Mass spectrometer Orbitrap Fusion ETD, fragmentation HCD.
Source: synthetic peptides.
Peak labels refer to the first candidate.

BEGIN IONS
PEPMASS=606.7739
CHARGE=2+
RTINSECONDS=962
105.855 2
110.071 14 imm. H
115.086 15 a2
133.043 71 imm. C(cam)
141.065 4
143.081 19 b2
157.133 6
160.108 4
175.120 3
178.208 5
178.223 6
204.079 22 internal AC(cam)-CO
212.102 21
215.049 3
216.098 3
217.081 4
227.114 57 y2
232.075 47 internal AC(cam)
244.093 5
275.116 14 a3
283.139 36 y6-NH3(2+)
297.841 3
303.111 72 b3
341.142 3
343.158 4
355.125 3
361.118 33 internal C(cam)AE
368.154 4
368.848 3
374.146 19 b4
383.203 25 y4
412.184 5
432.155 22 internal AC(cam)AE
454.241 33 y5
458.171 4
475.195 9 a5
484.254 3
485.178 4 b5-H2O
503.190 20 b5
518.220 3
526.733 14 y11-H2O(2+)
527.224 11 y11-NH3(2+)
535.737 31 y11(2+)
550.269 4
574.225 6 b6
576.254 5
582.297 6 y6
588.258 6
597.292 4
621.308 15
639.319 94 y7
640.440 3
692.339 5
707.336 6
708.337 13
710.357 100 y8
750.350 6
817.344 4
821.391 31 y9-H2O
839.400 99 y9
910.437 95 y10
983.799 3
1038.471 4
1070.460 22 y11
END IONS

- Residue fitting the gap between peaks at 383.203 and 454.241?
  Gap of 71.038 observed, consistent with residue mass 71.037 for alanine (A).

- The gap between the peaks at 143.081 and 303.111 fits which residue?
  Gap of 160.030 observed, consistent with residue mass 160.031 for cysteine (C) with carbamidomethylation.

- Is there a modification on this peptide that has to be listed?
  Yes, it is modified: carbamidomethylation on C3.

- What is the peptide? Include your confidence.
  AAC(cam)AEAGQAGVHA
Confidence: confident

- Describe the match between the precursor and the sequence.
  Since the calculated m/z is 606.7749, the error works out to -1.7 ppm.

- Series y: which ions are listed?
  y2, y4, y5, y6, y7, y8, y9, y10 and y11.

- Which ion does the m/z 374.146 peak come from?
  It is b4 at m/z 374.146: the first 4 residues (AACA), charge 1+.